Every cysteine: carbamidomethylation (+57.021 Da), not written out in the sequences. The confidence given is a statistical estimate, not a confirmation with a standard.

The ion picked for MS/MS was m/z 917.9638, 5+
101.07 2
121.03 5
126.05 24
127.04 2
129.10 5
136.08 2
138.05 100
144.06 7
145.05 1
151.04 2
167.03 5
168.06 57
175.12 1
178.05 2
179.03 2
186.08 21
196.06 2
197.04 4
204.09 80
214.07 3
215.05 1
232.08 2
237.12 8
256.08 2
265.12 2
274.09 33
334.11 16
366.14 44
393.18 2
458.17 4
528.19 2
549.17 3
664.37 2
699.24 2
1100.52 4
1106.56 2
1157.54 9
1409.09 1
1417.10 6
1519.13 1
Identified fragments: nothing assigned
First choice: no reliable match

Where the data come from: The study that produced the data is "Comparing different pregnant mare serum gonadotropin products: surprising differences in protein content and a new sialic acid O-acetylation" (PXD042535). Organism: Equus caballus. The sample: material: pregnant mare serum gonadotropin product; product: company B. For digestion, trypsin was used. The instrument used was Q Exactive.